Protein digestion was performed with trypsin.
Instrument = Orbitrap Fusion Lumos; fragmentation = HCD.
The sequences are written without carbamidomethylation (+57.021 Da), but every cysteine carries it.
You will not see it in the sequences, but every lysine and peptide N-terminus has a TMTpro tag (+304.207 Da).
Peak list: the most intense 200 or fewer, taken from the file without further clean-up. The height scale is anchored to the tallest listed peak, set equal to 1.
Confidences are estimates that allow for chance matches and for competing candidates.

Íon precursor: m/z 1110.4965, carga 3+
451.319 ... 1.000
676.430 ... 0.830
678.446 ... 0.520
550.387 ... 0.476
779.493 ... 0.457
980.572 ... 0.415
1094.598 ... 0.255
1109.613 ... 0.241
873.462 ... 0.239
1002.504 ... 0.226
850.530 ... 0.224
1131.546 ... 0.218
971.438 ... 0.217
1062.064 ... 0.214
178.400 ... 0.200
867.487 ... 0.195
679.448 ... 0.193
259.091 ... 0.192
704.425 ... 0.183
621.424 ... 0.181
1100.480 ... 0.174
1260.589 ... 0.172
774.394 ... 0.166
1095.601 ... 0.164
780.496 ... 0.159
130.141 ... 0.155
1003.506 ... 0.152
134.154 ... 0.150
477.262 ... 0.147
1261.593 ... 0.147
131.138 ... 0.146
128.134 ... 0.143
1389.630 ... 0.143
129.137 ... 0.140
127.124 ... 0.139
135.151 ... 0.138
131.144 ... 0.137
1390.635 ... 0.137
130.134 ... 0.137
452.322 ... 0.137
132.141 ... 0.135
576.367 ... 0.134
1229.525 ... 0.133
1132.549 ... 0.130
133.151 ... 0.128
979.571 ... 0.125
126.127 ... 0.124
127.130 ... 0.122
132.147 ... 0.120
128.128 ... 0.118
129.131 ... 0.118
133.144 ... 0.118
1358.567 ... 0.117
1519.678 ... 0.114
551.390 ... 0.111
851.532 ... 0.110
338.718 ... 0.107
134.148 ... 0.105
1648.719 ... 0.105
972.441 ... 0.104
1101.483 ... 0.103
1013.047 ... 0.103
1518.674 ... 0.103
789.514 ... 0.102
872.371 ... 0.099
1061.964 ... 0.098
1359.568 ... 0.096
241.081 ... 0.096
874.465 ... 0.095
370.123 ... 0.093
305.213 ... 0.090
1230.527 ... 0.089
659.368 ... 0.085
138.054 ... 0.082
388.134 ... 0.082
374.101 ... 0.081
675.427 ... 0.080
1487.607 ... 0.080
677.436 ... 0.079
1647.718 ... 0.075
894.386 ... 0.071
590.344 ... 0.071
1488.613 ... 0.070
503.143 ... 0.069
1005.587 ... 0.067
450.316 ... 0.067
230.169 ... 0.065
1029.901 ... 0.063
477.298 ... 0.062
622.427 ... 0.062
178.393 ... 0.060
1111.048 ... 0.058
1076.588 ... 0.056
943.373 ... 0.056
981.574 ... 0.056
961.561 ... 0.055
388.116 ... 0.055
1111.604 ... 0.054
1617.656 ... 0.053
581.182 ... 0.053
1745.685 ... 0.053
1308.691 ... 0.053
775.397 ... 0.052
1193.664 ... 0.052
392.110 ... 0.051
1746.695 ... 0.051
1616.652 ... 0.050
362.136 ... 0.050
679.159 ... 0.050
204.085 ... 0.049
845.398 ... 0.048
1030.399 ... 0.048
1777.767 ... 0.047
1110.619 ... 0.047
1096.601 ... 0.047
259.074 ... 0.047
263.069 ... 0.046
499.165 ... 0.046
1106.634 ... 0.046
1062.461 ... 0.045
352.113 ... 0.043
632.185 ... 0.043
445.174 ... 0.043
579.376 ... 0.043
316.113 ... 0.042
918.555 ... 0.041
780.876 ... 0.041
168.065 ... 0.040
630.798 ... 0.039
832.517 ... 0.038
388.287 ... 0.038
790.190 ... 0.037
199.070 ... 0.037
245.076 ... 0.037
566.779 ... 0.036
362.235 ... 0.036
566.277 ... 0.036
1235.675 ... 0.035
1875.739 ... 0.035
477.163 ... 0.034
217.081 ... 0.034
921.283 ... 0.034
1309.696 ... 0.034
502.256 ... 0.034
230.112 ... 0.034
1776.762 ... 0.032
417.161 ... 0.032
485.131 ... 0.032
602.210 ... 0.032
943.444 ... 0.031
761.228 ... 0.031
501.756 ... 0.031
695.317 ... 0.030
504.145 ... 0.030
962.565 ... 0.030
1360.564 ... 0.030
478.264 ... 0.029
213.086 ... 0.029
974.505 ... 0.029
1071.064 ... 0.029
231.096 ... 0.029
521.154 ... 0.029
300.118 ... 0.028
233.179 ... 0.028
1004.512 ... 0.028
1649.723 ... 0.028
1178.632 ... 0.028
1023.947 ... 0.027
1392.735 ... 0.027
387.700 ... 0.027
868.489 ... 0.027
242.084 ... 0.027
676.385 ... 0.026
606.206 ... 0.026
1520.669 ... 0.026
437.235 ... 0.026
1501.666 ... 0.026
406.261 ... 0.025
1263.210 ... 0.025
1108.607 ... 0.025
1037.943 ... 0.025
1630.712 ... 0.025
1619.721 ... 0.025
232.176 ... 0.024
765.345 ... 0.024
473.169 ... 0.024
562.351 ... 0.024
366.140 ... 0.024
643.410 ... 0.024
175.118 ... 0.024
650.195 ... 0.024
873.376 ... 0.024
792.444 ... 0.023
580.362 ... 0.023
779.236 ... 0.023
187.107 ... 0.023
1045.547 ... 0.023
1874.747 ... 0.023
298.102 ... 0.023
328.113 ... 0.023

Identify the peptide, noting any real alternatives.
GDLS[+79.9663]DVEEEEEEEM[+15.9949]DVDEATGAVK
How sure: 99%
Alternative assignments: none

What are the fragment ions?
451.319 [y(1)], 550.387 [y(2)], 621.424 [y(3)], 678.446 [y(4)], 779.493 [y(5)], 850.530 [y(6)], 979.571 [y(7)], 1094.598 [y(8)], 1193.664 [y(9)], 1308.691 [y(10)], 362.235 [b(1)], 477.262 [b(2)], 590.344 [b(3)], 872.371 [b(5)], 971.438 [b(6)], 1100.480 [b(7)], 1229.525 [b(8)], 1358.567 [b(9)], 1487.607 [b(10)], 1616.652 [b(11)], 1745.685 [b(12)], 1874.747 [b(13)], 832.517 [y(6)-H2O], 961.561 [y(7)-H2O], 1076.588 [y(8)-H2O], 659.368 [b(4)-H3PO4], 774.394 [b(5)-H3PO4], 873.462 [b(6)-H3PO4], 1002.504 [b(7)-H3PO4], 1131.546 [b(8)-H3PO4], 1260.589 [b(9)-H3PO4], 1389.630 [b(10)-H3PO4], 1518.674 [b(11)-H3PO4], 1647.718 [b(12)-H3PO4], 1776.762 [b(13)-H3PO4], 562.351 [a(3)], 943.444 [a(6)], 217.081 [int DE-CO], 230.112 [int ATG], 231.096 [int EE-CO], 241.081 [int EE-H2O], 245.076 [int DE], 259.091 [int EE], 263.069 [int M[+15.9949]D], 298.102 [int DEA-H2O], 316.113 [int DEA], 362.136 [int M[+15.9949]DV], 370.123 [int EEE-H2O], 374.101 [int EM[+15.9949]D-H2O], 388.134 [int EEE], 392.110 [int EM[+15.9949]D], 417.161 [int DEAT], 477.163 [int M[+15.9949]DVD], 521.154 [int EEM[+15.9949]D], 305.213 [tag ion], 126.127 [tag reporter], 127.124 [tag reporter], 127.130 [tag reporter], 128.128 [tag reporter], 128.134 [tag reporter], 129.131 [tag reporter], 129.137 [tag reporter], 130.134 [tag reporter], 130.141 [tag reporter], 131.138 [tag reporter], 131.144 [tag reporter], 132.141 [tag reporter], 132.147 [tag reporter], 133.144 [tag reporter], 133.151 [tag reporter], 134.148 [tag reporter], 134.154 [tag reporter], 135.151 [tag reporter], 242.084 [int EE-H2O 13C], 452.322 [y(1) 13C], 478.264 [b(2) 13C], 551.390 [y(2) 13C], 622.427 [y(3) 13C], 679.448 [y(4) 13C], 775.397 [b(5)-H3PO4 13C], 780.496 [y(5) 13C], 851.532 [y(6) 13C], 873.376 [b(5) 13C], 874.465 [b(6)-H3PO4 13C], 962.565 [y(7)-H2O 13C], 972.441 [b(6) 13C], 1003.506 [b(7)-H3PO4 13C], 1004.512 [b(7)-H3PO4 13C2], 1095.601 [y(8) 13C], 1096.601 [y(8) 13C2], 1101.483 [b(7) 13C], 1132.549 [b(8)-H3PO4 13C], 1230.527 [b(8) 13C], 1261.593 [b(9)-H3PO4 13C], 1309.696 [y(10) 13C], 1359.568 [b(9) 13C], 1360.564 [b(9) 13C2], 1390.635 [b(10)-H3PO4 13C], 1488.613 [b(10) 13C], 1519.678 [b(11)-H3PO4 13C], 1520.669 [b(11)-H3PO4 13C2], 1617.656 [b(11) 13C], 1648.719 [b(12)-H3PO4 13C], 1649.723 [b(12)-H3PO4 13C2], 1746.695 [b(12) 13C], 1777.767 [b(13)-H3PO4 13C], 1875.739 [b(13) 13C]

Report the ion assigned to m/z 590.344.
The identity of the m/z 590.344 peak is b(3): the first 3 residues (GDL), charge 1+.

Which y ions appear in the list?
y1, y2, y3, y4, y5, y6, y7, y8, y9 and y10.

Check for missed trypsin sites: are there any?
No missed sites.

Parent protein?
Paired amphipathic helix protein Sin3a (SIN3A, Q96ST3), residues 829 to 852.